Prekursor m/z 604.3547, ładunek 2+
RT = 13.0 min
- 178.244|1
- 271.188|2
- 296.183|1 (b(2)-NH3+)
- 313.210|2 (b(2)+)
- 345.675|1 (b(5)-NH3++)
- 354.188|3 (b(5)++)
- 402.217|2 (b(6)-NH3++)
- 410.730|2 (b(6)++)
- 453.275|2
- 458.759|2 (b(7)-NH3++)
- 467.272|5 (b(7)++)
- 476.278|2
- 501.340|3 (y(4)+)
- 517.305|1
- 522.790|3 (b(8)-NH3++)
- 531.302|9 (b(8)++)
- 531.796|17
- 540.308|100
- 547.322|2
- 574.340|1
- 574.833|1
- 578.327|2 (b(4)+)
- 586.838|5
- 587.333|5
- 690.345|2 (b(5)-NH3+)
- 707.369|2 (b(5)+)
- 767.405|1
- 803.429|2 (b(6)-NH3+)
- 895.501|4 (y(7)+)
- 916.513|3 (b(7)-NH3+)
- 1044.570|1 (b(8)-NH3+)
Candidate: RRHQELLQK
Assignment confidence: very high, 99%
Chemical formula: C51H90N20O14
Monoisotopic mass: 1206.6945 Da
Error: +0.3 ppm
Backbone bonds with an ion: 6 of 8
Precursor neutral mass: 1206.695 Da
Residues whose order the peaks leave open: H3-Q4

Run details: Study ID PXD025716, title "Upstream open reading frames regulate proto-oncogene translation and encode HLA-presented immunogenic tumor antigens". Sample source (organism): Homo sapiens. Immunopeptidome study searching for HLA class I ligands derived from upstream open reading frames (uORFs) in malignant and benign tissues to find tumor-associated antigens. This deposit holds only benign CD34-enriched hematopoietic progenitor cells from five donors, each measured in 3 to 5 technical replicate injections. Sample details: material: CD34-enriched hematopoietic progenitor cells from mobilized blood; clinical group: benign (no hematological malignancy); extract: HLA class I peptides (W6/32 immunoaffinity); method: nano-LC-MS/MS, Orbitrap Fusion Lumos, CID, positive. No enzymatic digestion preceded the measurement of these peptides. Fragmentation: CID.